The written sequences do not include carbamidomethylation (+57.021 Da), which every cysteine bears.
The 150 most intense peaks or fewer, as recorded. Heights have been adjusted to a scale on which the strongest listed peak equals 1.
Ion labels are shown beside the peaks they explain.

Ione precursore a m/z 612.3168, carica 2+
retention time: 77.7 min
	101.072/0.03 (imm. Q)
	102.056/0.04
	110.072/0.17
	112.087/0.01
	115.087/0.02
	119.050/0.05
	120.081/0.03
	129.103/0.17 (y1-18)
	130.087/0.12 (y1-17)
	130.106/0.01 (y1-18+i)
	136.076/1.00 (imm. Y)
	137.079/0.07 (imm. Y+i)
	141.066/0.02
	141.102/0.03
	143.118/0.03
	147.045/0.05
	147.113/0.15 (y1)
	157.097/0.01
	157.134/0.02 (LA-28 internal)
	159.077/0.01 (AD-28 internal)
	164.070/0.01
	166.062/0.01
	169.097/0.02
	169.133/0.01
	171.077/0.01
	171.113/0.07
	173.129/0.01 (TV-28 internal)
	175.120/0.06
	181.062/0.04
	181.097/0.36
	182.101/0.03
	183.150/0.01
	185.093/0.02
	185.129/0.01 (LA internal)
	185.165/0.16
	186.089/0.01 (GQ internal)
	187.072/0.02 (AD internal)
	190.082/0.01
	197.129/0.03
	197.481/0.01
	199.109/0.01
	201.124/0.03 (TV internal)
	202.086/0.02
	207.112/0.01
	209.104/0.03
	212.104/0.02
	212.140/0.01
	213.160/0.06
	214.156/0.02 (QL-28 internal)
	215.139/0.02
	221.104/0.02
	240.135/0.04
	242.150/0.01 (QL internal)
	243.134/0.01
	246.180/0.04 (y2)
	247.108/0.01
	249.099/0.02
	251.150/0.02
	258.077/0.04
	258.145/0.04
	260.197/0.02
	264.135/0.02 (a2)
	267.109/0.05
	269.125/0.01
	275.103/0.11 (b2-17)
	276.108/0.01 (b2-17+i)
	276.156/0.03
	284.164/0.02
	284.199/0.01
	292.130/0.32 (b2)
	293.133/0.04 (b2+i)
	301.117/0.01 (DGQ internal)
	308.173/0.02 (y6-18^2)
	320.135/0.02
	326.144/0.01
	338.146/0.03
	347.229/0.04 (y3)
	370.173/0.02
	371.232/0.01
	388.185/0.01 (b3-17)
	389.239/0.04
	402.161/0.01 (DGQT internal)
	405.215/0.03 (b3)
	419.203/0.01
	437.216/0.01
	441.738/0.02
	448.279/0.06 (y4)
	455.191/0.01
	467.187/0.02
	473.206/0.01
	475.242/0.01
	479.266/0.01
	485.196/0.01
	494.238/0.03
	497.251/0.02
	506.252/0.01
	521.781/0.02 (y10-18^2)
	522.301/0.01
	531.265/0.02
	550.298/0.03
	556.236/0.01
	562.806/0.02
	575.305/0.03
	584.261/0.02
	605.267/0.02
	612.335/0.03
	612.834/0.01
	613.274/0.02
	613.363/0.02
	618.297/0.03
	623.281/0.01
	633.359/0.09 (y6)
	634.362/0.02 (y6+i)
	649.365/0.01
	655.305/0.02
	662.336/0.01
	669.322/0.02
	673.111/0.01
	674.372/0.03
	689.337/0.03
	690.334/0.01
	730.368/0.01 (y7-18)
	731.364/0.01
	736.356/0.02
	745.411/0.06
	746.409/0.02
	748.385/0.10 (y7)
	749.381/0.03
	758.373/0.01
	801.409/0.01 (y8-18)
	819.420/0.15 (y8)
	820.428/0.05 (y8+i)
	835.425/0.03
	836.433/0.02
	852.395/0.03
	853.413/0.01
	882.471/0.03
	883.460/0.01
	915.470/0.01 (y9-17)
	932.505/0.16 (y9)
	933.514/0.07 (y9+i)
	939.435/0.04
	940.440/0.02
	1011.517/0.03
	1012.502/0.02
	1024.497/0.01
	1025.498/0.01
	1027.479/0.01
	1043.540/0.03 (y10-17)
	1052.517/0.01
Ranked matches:
1. YQLADGQTTVK (0.99)
PTMs: none
Molecular formula: C53H86N14O19
Monoisotopic mass: 1222.6194 Da
Precursor error: -0.3 ppm
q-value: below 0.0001
Species: Bordetella bronchiseptica
Neutral mass: 1222.619 Da
Residues the ladder does not order: Y1-Q2, G6-Q7

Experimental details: Species: Bordetella bronchiseptica. Experimental condition: material: cells; medium: Stainer-Scholte medium. Digested with trypsin. Instrument: Q Exactive.